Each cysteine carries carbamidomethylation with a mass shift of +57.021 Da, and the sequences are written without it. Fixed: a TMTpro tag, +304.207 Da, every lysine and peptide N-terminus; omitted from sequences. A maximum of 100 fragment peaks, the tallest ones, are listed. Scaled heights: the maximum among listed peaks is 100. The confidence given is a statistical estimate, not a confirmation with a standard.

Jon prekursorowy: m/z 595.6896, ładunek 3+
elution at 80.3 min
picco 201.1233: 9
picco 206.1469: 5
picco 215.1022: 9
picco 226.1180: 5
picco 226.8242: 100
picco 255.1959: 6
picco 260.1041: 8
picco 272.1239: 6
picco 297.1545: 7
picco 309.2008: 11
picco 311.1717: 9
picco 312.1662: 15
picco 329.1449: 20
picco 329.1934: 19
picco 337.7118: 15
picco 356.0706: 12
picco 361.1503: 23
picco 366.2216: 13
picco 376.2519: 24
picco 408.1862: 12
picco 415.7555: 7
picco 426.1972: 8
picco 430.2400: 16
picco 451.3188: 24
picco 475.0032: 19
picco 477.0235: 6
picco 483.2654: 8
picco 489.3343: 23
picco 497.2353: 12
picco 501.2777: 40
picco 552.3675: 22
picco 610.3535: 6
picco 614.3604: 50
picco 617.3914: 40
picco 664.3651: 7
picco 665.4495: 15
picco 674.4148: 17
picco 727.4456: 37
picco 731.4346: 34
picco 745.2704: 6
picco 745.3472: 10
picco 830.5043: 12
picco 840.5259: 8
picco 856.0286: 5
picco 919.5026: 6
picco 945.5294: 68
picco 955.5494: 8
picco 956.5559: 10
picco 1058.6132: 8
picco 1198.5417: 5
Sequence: ALQGGVDILIATPGR [0.99]
Calculated mass: 1784.0481 Da; Error: -0.6 ppm; Matched intensity: 55%; Bond coverage: 12 of 14; Protein's organism: Bdellovibrio bacteriovorus; Precursor neutral mass: 1784.047 Da; Residues the ladder does not order: P13-R15
Peaks accounted for:
ion	m/z
y3	329.1934
y4	430.2400
y5	501.2777
y6	614.3604
y7	727.4456
y8	840.5259
y9	955.5494
b1	376.2519
b2	489.3343
b3	617.3914
b4	674.4148
b5	731.4346
b6	830.5043
b7	945.5294
b8	1058.6132
y3-NH3	312.1662
y5-H2O	483.2654
internal-VD	215.1022
internal-GVD	272.1239
internal-GGVD	329.1449
y9 M+1	956.5559

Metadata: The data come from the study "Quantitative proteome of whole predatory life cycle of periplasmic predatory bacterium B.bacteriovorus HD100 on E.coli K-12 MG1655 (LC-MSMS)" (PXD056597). Derived from Bdellovibrio bacteriovorus HD100. Peptides were produced with trypsin as the protease. The instrument in this experiment was Orbitrap Fusion Lumos.